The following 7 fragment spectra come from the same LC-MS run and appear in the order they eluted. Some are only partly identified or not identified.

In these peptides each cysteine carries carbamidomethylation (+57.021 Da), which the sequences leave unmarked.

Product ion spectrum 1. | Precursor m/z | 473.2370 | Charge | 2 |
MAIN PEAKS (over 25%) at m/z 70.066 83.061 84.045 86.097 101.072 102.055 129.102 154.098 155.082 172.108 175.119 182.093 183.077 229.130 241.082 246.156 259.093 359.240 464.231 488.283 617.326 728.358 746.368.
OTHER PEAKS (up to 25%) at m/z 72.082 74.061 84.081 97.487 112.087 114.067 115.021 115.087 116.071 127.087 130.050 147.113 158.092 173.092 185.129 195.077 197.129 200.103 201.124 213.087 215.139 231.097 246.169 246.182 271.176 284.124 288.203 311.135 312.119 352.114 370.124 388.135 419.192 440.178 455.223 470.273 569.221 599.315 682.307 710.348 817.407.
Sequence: QAEEEALR, probability 80%; or QAEEEIAR, probability 10%
Different peptides fit this precursor.
Ion assignments (top candidate): 84.045 -> Imm-E-H2O | 86.097 -> Imm-L/I | 101.072 -> a1 | 102.055 -> Imm-E | 112.087 -> Imm-R-NH3 | 158.092 -> y1-NH3 | 172.108 -> a2 | 175.119 -> y1 | 182.093 -> b2-H2O | 183.077 -> b2-NH3 | 185.129 -> int. AL | 200.103 -> b2 | 231.097 -> int. EE-CO | 241.082 -> int. EE-H2O | 259.093 -> int. EE | 271.176 -> y2-NH3 | 288.203 -> y2 | 311.135 -> b3-H2O | 312.119 -> b3-NH3 | 359.240 -> y3 | 370.124 -> int. EEE-H2O | 388.135 -> int. EEE | 440.178 -> b4-H2O | 464.231 -> p-H2O²⁺ | 470.273 -> y4-H2O | 488.283 -> y4 | 569.221 -> b5-H2O | 599.315 -> y5-H2O | 617.326 -> y5 | 728.358 -> y6-H2O | 746.368 -> y6 | 817.407 -> y7

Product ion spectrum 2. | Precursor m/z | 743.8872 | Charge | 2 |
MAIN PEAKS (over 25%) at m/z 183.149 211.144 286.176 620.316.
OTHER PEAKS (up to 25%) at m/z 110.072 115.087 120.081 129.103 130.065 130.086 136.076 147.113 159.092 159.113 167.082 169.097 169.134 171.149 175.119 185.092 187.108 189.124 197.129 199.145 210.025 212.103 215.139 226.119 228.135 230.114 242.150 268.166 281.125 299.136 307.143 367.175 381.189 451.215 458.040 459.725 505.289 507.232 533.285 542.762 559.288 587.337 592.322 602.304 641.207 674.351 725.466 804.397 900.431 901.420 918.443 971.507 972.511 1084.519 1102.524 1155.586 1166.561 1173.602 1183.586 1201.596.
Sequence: IGPQHSPSNPSVPLG, probability 99%
Formula: C65H103N19O21; Mass error: +1.5 ppm; Backbone bonds with an ion: 8 of 14; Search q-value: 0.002; Termini: one end was not made by the enzyme; Stretches of unproven order: I1-P3, Q4-H5, P7-S8, P10-S11, L14-G15
Ion assignments: 110.072 -> Imm-H | 159.113 -> int. SV-CO | 167.082 -> int. SP-H2O | 169.097 -> int. SV-H2O | 169.134 -> int. VP-CO | 183.149 -> int. PL-CO | 185.092 -> int. SP | 187.108 -> int. SV | 189.124 -> y2 | 197.129 -> int. VP | 211.144 -> int. PL | 212.103 -> int. NP | 226.119 -> int. PQ | 268.166 -> b3 | 281.125 -> int. PSN-H2O | 286.176 -> y3 | 299.136 -> int. PSN | 451.215 -> b9-NH3²⁺ | 459.725 -> b9²⁺ | 505.289 -> a5 | 533.285 -> b5 | 542.762 -> b11-H2O²⁺ | 592.322 -> a6 | 602.304 -> b6-H2O | 620.316 -> b6 | 804.397 -> b8 | 900.431 -> b9-H2O | 901.420 -> b9-NH3 | 918.443 -> b9 | 1084.519 -> b11-H2O | 1102.524 -> b11 | 1173.602 -> a12 | 1183.586 -> b12-H2O | 1201.596 -> b12

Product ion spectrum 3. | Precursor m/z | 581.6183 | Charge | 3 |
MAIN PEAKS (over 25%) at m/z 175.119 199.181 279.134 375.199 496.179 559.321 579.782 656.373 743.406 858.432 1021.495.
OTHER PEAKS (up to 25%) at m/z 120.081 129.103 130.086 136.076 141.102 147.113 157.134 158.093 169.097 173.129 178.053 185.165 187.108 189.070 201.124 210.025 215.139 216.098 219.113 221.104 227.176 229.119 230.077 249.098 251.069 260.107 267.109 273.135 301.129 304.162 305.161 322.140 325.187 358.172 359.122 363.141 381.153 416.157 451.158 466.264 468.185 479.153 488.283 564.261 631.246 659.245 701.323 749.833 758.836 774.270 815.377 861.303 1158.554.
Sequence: not identified

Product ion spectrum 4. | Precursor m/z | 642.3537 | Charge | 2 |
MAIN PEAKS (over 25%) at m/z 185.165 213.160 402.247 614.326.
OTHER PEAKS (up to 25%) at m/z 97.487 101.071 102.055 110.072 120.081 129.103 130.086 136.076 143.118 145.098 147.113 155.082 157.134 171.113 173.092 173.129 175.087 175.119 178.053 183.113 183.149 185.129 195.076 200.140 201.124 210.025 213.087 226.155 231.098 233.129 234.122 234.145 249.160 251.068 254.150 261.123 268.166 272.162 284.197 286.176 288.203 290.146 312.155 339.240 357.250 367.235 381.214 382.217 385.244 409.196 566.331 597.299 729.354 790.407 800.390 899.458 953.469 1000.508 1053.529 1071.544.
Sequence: VLATVADPN[Deamidated]LGGR, probability 90%
Formula: C55H94N16O19; Mass error: +3.7 ppm; Backbone bonds with an ion: 8 of 12; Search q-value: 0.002; Stretches of unproven order: V1-L2, P8-N9, L10-G12
Ion assignments: 143.118 -> int. VA-CO | 145.098 -> int. AT-CO | 155.082 -> int. AT-H2O | 157.134 -> int. LA-CO | 171.113 -> int. VA | 173.092 -> int. AT | 173.129 -> int. TV-CO | 175.119 -> y1 | 183.113 -> int. TV-H2O | 185.129 -> int. LA | 185.165 -> a2 | 201.124 -> int. TV | 213.087 -> int. DP | 213.160 -> b2 | 254.150 -> int. ATV-H2O | 268.166 -> int. LAT-H2O | 272.162 -> int. ATV | 284.197 -> b3 | 286.176 -> int. LAT | 357.250 -> a4 | 367.235 -> b4-H2O | 385.244 -> b4 | 402.247 -> y4 | 597.299 -> y6-NH3 | 614.326 -> y6 | 729.354 -> y7 | 800.390 -> y8 | 899.458 -> y9 | 1000.508 -> y10 | 1053.529 -> y11-H2O | 1071.544 -> y11

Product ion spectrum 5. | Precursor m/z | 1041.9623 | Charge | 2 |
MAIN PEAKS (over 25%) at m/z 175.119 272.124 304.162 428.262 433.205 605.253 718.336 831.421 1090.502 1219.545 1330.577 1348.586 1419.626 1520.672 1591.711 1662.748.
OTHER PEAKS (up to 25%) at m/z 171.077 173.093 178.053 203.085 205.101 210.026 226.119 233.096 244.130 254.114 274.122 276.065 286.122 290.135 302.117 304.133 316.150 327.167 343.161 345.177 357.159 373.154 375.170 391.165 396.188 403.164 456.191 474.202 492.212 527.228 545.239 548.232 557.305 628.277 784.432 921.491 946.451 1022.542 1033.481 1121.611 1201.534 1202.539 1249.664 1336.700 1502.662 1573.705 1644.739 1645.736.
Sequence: TSTMAATAQ[Deamidated]EGSDLLGDEER, probability 99%
Formula: C82H135N23O38S; Mass error: +2.0 ppm; Backbone bonds with an ion: 17 of 19; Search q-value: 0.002; Stretches of unproven order: T1-T3
Ion assignments: 171.077 -> b2-H2O | 173.093 -> int. AT | 175.119 -> y1 | 203.085 -> int. MA | 205.101 -> int. TM-CO | 226.119 -> int. AAT-H2O | 233.096 -> int. TM | 244.130 -> int. AAT | 272.124 -> b3-H2O | 274.122 -> int. MAA | 286.122 -> int. TMA-H2O | 290.135 -> b3 | 304.133 -> int. TMA | 304.162 -> y2 | 316.150 -> int. SDL | 375.170 -> int. TMAA | 391.165 -> int. STMA | 403.164 -> b4-H2O | 433.205 -> y3 | 474.202 -> b5-H2O | 492.212 -> b5 | 545.239 -> b6-H2O | 548.232 -> y4 | 605.253 -> y5 | 718.336 -> y6 | 831.421 -> y7 | 946.451 -> y8 | 1033.481 -> y9 | 1090.502 -> y10 | 1201.534 -> y11-H2O | 1202.539 -> y11-H2O+i | 1219.545 -> y11 | 1330.577 -> y12-H2O | 1348.586 -> y12 | 1419.626 -> y13 | 1502.662 -> y14-H2O | 1520.672 -> y14 | 1573.705 -> y15-H2O | 1591.711 -> y15 | 1644.739 -> y16-H2O | 1645.736 -> y16-H2O+i | 1662.748 -> y16

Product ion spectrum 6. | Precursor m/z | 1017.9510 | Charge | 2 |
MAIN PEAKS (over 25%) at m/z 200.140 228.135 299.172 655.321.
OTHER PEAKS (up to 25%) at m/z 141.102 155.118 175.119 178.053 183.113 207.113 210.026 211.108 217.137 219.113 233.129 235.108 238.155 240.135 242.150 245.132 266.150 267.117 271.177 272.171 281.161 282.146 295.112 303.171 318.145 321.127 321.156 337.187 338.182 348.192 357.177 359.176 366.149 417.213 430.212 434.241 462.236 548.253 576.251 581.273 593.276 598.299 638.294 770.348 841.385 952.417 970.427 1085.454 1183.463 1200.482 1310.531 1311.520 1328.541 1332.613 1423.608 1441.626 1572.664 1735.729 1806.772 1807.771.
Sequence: NIAYMLQDDEADGPYYR with an M+1 precursor, probability 99%
Formula: C89H128N22O31S; Backbone bonds with an ion: 14 of 16; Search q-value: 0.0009; Stretches of unproven order: N1-I2, P14-Y15
Ion assignments: 175.119 -> y1 | 200.140 -> a2 | 207.113 -> int. AY-CO | 211.108 -> b2-NH3 | 217.137 -> int. ML-CO | 228.135 -> b2 | 235.108 -> int. AY | 242.150 -> int. LQ | 245.132 -> int. ML | 267.117 -> int. YM-CO | 271.177 -> a3 | 281.161 -> b3-H2O | 282.146 -> b3-NH3 | 295.112 -> int. YM | 299.172 -> b3 | 318.145 -> int. GPY | 321.156 -> y2-NH3 | 338.182 -> y2 | 348.192 -> int. IAY | 357.177 -> int. LQD | 366.149 -> int. AYM | 434.241 -> a4 | 462.236 -> b4 | 576.251 -> b5-NH3 | 581.273 -> y4-NH3 | 593.276 -> b5 | 598.299 -> y4 | 638.294 -> y5-NH3 | 655.321 -> y5 | 770.348 -> y6 | 841.385 -> y7 | 952.417 -> y8-H2O | 970.427 -> y8 | 1085.454 -> y9 | 1183.463 -> y10-NH3 | 1200.482 -> y10 | 1310.531 -> y11-H2O | 1311.520 -> y11-NH3 | 1328.541 -> y11 | 1423.608 -> y12-H2O | 1441.626 -> y12 | 1572.664 -> y13 | 1735.729 -> y14 | 1806.772 -> y15 | 1807.771 -> y15+i

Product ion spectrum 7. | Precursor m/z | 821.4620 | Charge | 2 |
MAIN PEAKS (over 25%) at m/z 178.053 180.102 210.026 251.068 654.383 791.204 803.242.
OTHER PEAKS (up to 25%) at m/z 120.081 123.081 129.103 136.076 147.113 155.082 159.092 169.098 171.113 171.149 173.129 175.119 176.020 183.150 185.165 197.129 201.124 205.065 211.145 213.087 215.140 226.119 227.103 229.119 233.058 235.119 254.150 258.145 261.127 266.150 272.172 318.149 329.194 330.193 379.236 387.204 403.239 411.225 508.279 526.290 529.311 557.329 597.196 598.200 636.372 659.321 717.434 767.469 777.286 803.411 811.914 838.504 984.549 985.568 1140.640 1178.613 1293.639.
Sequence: LM[Oxidation]GIGPAFAIPPALEK with an M+1 precursor, probability 99%
Formula: C77H125N17O20S; Backbone bonds with an ion: 8 of 15; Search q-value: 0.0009; Stretches of unproven order: L1-M2, I4-A7, P12-E15
Ion assignments: 120.081 -> Imm-F | 129.103 -> y1-H2O | 147.113 -> y1 | 197.129 -> b2-CH4SO | 226.119 -> int. GPA | 254.150 -> b3-CH4SO | 258.145 -> y2-H2O | 261.127 -> b2 | 266.150 -> int. PPA | 318.149 -> b3 | 379.236 -> int. AIPP | 387.204 -> int. PAFA | 411.225 -> int. PALE | 508.279 -> int. PPALE | 557.329 -> y5 | 636.372 -> y6-H2O | 654.383 -> y6 | 767.469 -> y7 | 803.411 -> b8 | 838.504 -> y8 | 985.568 -> y9

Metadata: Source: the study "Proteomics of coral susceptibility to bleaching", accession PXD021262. Sample conditions: organism: Montipora capitata; material: coral tissue and skeletal matrix. Proteins were digested with trypsin. Instrument and fragmentation method: Q Exactive, HCD.